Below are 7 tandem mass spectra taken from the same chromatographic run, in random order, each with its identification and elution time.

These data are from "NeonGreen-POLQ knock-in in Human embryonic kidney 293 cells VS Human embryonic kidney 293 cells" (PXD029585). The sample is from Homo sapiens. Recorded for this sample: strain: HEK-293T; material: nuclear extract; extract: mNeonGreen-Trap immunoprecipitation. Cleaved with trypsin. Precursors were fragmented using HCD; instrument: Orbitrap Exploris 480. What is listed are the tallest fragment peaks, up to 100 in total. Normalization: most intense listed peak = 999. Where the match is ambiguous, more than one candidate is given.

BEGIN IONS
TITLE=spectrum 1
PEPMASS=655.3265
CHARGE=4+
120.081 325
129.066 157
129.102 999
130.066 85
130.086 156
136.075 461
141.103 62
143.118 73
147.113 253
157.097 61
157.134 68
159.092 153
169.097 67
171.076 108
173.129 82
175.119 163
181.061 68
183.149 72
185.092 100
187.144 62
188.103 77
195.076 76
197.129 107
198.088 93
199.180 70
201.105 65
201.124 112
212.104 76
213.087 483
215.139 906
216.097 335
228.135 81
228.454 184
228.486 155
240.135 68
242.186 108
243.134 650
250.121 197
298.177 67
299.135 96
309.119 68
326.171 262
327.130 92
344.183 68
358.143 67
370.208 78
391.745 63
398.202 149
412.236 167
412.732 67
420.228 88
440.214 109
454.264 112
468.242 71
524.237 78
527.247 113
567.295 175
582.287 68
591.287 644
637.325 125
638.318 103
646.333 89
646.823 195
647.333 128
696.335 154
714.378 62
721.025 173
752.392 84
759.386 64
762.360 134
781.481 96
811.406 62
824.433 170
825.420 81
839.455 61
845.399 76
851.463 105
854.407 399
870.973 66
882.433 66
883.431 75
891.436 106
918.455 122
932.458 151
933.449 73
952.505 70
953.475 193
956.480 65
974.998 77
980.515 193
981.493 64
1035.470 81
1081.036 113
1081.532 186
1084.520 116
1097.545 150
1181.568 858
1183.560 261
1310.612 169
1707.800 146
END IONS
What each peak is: 147.113 is y1+ | 250.121 is y2+ | 420.228 is y4+ | 567.295 is y5+ | 696.335 is y6+ | 824.433 is y7+ | 953.475 is y8+ | 1084.520 is y9+ | 1181.568 is y10+ | 591.287 is y10++ | 1310.612 is y11+ | 762.360 is y13++ | 1707.800 is y15+ | 854.407 is y15++ | 918.455 is y16++ | 974.998 is y17++ | 1081.036 is y19++ | 721.025 is y19+++ | 243.134 is b2+ | 344.183 is b3+ | 129.102 is y1-H2O+ | 130.086 is y1-NH3+ | 582.287 is y10-H2O++ | 845.399 is y15-H2O++ | 326.171 is b3-H2O+ | 440.214 is b4-H2O+ | 646.333 is b12-NH3++ | 215.139 is a2+ | 157.097 is int PS-CO | 185.092 is int PS | 188.103 is int TN-CO | 198.088 is int TN-H2O | 212.104 is int NP | 213.087 is int PD | 216.097 is int TN | 242.186 is int IK | 299.135 is int PSN | 327.130 is int NPD | 358.143 is int EPM | 398.202 is int PSNV | 454.264 is int PDIK | 527.247 is int PSNVE | 120.081 is imm(F) | 1081.532 is y19++ 13C
Candidate sequences:
- LETNPDIKPSNVEPMEKEFGLCK (0.99)
Retention time: 62.8 min

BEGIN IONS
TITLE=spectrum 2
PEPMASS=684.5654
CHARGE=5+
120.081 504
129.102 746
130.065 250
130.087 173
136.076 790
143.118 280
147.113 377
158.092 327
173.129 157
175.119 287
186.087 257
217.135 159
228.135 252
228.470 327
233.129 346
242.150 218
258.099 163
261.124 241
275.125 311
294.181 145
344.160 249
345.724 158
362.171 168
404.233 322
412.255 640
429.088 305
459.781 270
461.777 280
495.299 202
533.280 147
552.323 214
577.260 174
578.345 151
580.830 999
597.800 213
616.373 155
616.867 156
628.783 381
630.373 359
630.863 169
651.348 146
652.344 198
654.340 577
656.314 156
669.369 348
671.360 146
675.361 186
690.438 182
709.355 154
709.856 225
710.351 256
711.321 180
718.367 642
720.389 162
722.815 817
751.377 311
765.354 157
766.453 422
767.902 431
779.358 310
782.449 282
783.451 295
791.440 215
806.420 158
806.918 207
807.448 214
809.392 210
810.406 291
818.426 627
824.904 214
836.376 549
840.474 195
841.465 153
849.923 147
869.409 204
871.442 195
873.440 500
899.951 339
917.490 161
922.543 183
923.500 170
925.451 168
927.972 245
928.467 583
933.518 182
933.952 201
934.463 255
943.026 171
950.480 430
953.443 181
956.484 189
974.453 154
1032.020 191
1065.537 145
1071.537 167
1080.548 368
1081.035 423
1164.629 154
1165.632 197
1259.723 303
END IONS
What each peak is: 175.119 is y1+ | 404.233 is y7++ | 1065.537 is y9+ | 533.280 is y9++ | 597.800 is y10++ | 654.340 is y11++ | 718.367 is y12++ | 767.902 is y13++ | 818.426 is y14++ | 899.951 is y15++ | 950.480 is y16++ | 1032.020 is y17++ | 1080.548 is y18++ | 690.438 is b6+ | 345.724 is b6++ | 459.781 is b8++ | 495.299 is b9++ | 552.323 is b10++ | 580.830 is b11++ | 1259.723 is b12+ | 630.373 is b12++ | 871.442 is b23+++ | 158.092 is y1-NH3+ | 709.355 is y12-H2O++ | 709.856 is y12-NH3++ | 1071.537 is y18-H2O++ | 143.118 is a2+ | 344.160 is int PYT-H2O | 362.171 is int PYT | 136.076 is imm(Y) | 710.351 is y12-NH3++ 13C
Candidate sequences:
- LGRHLLIDANGVPYTYTVQLEEEPRGPPQR (0.99)
Retention time: 62.0 min

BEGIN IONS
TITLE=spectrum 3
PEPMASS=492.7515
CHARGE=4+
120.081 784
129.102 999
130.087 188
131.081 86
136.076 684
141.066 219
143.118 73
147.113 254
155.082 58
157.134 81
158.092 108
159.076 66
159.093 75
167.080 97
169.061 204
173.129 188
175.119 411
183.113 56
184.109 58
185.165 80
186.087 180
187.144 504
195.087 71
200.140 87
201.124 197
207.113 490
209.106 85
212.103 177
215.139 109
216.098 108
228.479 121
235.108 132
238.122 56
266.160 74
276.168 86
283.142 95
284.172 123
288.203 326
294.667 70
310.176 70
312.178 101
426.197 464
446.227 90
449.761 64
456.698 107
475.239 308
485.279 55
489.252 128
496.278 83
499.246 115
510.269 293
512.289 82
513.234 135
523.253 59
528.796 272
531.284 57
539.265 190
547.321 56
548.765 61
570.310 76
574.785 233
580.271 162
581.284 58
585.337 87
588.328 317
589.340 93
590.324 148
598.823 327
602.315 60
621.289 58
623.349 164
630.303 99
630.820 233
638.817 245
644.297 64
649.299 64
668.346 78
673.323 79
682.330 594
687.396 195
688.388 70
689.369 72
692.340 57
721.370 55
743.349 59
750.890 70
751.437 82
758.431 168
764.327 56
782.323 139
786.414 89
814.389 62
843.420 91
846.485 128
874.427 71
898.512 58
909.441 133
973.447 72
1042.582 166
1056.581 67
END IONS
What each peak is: 175.119 is y1+ | 312.178 is y2+ | 475.239 is y3+ | 238.122 is y3++ | 588.328 is y4+ | 294.667 is y4++ | 687.396 is y5+ | 758.431 is y6+ | 1042.582 is y9+ | 590.324 is y10++ | 750.890 is y13++ | 786.414 is y14++ | 186.087 is b2+ | 283.142 is b3+ | 169.061 is b2-NH3+ | 682.330 is b14-NH3++ | 158.092 is a2+ | 136.076 is imm(Y)
Candidate sequences:
- ANPNAASYHGNLAVLYHR (0.99)
Retention time: 42.9 min

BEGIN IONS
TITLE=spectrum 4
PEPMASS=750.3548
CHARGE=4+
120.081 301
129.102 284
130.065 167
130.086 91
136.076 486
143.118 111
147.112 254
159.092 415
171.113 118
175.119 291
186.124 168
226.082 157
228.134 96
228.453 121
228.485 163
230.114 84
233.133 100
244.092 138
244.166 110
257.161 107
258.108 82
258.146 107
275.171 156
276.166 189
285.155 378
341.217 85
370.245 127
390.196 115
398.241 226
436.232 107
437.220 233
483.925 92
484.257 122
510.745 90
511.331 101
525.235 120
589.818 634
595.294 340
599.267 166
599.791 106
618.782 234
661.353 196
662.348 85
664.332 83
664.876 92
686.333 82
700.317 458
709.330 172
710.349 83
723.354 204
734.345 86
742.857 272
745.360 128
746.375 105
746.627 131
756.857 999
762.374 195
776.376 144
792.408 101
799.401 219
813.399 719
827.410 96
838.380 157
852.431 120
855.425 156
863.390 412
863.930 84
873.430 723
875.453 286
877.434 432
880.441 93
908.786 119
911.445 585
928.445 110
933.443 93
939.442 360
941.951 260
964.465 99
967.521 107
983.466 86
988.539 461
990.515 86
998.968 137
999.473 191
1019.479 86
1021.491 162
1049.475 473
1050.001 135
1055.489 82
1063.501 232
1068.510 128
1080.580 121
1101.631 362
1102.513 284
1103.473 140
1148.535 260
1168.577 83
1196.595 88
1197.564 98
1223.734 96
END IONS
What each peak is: 147.112 is y1+ | 275.171 is y2+ | 390.196 is y3+ | 661.353 is y6+ | 776.376 is y7+ | 873.430 is y8+ | 437.220 is y8++ | 510.745 is b8++ | 618.782 is b10++ | 700.317 is b11++ | 756.857 is b12++ | 813.399 is b13++ | 877.434 is b14++ | 941.951 is b15++ | 998.968 is b16++ | 1063.501 is b17++ | 709.330 is b17+++ | 129.102 is y1-H2O+ | 130.086 is y1-NH3+ | 257.161 is y2-H2O+ | 258.146 is y2-NH3+ | 855.425 is y8-H2O+ | 933.443 is b15-NH3++ | 599.267 is int PDGTLD | 136.076 is imm(Y) | 999.473 is b16++ 13C
Candidate sequences:
- NRSYIDRDSEYLLQENEPDGTLDQK (0.99)
Likely also present: VSREDFEWVYTDQPHADR, charge 3, m/z 750.68; its peaks: 175.119 is y1+ | 595.294 is y5+ | 723.354 is y6+ | 734.345 is b6+ | 838.380 is y7+ | 863.390 is b7+ | 1148.535 is b9+
Retention time: 54.9 min

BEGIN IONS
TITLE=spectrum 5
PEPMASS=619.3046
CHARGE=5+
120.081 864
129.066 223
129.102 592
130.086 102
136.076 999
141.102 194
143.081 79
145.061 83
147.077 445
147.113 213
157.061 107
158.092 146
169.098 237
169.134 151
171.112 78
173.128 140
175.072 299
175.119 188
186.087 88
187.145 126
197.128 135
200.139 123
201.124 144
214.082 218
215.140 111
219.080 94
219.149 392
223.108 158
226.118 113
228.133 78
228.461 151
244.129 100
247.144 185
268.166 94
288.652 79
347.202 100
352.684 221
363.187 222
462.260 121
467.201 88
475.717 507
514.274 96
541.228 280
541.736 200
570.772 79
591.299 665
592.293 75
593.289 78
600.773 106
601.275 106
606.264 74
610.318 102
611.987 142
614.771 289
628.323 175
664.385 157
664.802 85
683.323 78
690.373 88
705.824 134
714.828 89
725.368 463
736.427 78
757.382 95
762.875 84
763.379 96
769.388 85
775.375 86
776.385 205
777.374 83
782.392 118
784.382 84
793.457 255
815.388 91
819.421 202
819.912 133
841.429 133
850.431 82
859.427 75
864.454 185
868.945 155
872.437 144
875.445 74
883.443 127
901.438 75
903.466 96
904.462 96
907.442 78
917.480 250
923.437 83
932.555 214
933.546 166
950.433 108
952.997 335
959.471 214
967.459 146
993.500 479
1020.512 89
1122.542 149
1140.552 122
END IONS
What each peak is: 175.119 is y1+ | 347.202 is y3+ | 628.323 is y6+ | 725.368 is y7+ | 363.187 is y7++ | 872.437 is y8+ | 959.471 is y9+ | 1122.542 is y10+ | 683.323 is y12++ | 776.385 is y14++ | 883.443 is y16++ | 923.437 is y24+++ | 462.260 is b4+ | 288.652 is b5++ | 352.684 is b6++ | 950.433 is b8+ | 475.717 is b8++ | 541.228 is b9++ | 614.771 is b10++ | 714.828 is b12++ | 158.092 is y1-NH3+ | 467.201 is b8-NH3++ | 606.264 is b10-NH3++ | 705.824 is b12-H2O++ | 120.081 is imm(F) | 136.076 is imm(Y)
Candidate sequences:
- RPAHNQMDMFVTLSVDKYSFPSGHATR (0.99)
Retention time: 58.7 min

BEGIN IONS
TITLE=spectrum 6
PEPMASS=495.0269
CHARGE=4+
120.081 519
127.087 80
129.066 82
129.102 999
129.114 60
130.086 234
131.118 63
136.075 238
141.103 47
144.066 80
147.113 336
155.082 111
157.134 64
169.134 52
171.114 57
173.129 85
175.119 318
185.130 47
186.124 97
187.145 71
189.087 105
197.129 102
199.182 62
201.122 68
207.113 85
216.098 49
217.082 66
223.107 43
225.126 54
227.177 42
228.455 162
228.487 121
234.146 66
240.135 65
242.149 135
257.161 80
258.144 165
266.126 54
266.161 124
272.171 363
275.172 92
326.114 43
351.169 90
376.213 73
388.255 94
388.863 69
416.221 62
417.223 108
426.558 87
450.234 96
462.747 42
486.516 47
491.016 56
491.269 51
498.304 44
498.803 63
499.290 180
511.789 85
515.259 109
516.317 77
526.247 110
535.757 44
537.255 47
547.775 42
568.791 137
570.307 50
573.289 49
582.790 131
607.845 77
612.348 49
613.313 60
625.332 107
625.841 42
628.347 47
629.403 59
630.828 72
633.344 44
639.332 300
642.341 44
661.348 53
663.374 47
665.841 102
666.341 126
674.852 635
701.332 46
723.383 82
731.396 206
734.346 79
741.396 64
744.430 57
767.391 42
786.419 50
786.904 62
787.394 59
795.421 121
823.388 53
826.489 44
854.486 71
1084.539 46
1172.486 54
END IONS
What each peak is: 147.113 is y1+ | 275.172 is y2+ | 388.255 is y3+ | 516.317 is y4+ | 629.403 is y5+ | 266.161 is b2+ | 526.247 is b8++ | 351.169 is b8+++ | 582.790 is b9++ | 388.863 is b9+++ | 639.332 is b10++ | 426.558 is b10+++ | 674.852 is b11++ | 450.234 is b11+++ | 731.396 is b12++ | 795.421 is b13++ | 129.102 is y1-H2O+ | 130.086 is y1-NH3+ | 257.161 is y2-H2O+ | 258.144 is y2-NH3+ | 498.304 is y4-H2O+ | 499.290 is y4-NH3+ | 376.213 is b3-H2O+ | 665.841 is b11-H2O++ | 666.341 is b11-NH3++ | 786.419 is b13-H2O++ | 786.904 is b13-NH3++ | 129.114 is imm(R)
Candidate sequences:
- HKQEEQDRLLALQLQK (0.99)
Retention time: 39.7 min

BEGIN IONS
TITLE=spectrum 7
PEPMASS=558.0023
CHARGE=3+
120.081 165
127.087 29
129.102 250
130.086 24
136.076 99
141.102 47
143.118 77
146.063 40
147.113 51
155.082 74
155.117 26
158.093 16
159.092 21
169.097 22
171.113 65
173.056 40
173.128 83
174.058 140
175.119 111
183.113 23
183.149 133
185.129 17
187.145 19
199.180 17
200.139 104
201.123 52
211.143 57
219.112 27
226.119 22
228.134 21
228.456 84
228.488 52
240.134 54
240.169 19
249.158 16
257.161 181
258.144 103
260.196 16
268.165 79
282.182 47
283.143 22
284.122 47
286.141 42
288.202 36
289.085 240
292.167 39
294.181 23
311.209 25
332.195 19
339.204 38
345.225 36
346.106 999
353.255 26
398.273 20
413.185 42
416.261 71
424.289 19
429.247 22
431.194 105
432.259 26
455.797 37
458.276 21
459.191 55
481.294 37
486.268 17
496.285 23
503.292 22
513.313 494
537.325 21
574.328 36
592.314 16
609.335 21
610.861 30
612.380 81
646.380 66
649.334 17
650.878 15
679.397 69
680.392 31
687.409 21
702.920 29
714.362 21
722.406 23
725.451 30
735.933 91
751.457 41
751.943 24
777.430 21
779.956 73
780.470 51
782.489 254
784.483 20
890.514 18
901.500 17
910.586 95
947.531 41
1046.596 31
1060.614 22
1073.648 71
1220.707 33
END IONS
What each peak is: 175.119 is y1+ | 288.202 is y2+ | 345.225 is y3+ | 416.261 is y4+ | 513.313 is y5+ | 257.161 is y5++ | 612.380 is y6+ | 782.489 is y8+ | 910.586 is y9+ | 455.797 is y9++ | 1073.648 is y10+ | 537.325 is y10++ | 1220.707 is y11+ | 610.861 is y11++ | 646.380 is y12++ | 702.920 is y13++ | 751.457 is y14++ | 779.956 is y15++ | 171.113 is b2+ | 268.165 is b3+ | 890.514 is b8+ | 947.531 is b9+ | 1060.614 is b10+ | 158.093 is y1-NH3+ | 496.285 is y5-NH3+ | 143.118 is a2+ | 240.169 is a3+ | 226.119 is int PAG | 282.182 is int PLA | 332.195 is int LAF | 339.204 is int GPLA | 398.273 is int KGLV | 429.247 is int PLAF | 592.314 is int PLAFY | 120.081 is imm(F) | 136.076 is imm(Y)
Candidate sequences:
- LGPLAFYKGLVPAGIR (0.99)
Retention time: 75.5 min